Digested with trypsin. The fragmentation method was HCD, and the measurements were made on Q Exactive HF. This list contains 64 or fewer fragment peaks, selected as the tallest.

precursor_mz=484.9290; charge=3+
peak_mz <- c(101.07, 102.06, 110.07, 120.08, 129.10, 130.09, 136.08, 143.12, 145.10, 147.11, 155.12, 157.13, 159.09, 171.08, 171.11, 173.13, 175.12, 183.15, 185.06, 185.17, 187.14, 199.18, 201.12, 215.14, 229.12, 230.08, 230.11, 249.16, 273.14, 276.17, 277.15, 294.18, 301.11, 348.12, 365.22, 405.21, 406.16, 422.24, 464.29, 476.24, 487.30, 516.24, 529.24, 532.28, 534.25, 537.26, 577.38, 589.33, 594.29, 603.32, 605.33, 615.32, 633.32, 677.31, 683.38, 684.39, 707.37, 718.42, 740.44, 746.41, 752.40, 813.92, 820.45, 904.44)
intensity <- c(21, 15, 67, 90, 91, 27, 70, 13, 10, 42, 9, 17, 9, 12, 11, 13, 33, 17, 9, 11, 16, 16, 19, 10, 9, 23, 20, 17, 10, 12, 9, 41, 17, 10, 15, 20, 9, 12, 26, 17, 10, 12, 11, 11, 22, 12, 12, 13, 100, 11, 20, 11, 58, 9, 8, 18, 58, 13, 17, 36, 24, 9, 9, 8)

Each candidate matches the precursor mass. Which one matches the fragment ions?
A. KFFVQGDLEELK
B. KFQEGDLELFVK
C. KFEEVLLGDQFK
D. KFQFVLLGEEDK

KFEEVLLGDQFK, choice C.

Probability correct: 99%
Peak annotations: 594.29 y5 | 129.10 y1-H2O | 120.08 immonium F | 707.37 y6 | 633.32 b5 | 147.11 y1 | 294.18 y2 | 746.41 b6 | 130.09 y1-NH3 | 534.25 b4 | 101.07 immonium Q | 605.33 a5 | 405.21 b3 | 201.12 internal EV-CO | 301.11 internal GDQ | 102.06 immonium E | 718.42 a6 | 143.12 internal LG-CO | 422.24 y3 | 276.17 b2 | 516.24 b4-H2O | 537.26 y4 | 171.11 internal LG | 615.32 b5-H2O | 820.45 y7 | 406.16 internal FEE | 229.12 internal EV | 277.15 y2-NH3